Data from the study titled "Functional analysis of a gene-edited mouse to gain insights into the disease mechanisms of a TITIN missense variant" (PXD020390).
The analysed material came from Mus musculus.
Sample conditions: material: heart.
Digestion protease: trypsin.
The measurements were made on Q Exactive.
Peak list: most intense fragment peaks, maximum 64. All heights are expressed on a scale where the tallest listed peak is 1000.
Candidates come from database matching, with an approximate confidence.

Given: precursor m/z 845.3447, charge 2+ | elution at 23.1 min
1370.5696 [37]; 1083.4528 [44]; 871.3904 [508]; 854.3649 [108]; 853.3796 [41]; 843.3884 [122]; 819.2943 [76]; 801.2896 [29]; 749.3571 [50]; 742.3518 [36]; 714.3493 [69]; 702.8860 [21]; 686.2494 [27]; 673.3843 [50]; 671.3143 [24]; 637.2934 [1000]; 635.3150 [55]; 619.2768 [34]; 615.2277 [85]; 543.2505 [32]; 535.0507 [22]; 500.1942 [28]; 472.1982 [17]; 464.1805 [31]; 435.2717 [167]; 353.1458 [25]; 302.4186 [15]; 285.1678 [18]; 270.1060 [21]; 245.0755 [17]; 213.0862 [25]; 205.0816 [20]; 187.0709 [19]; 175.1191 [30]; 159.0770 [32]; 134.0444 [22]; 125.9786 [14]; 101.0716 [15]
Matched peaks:
101.0716 a1
134.0444 y1
187.0709 y2-H2O
205.0816 y2
270.1060 int PDG
285.1678 b2
500.1942 int PDGTE
543.2505 b4
615.2277 int PDGTED
671.3143 b5
714.3493 a6
742.3518 b6
801.2896 y8-H2O
819.2943 y8
843.3884 a7
853.3796 b7-H2O
854.3649 b7-NH3
871.3904 b7
1083.4528 b9
1370.5696 b12
Possible identities:
#1 QREEQAEPDGTEDAD (very high, 99%)
PTMs: none; Theoretical neutral mass: 1688.6762 Da; Share of listed intensity explained: 45%; Bond coverage: 9 of 14; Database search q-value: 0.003; Measured neutral mass: 1688.675 Da; Cleavage: one end was not made by the enzyme; Order taken from the database: Q1-R2, P8-D9, G10-E12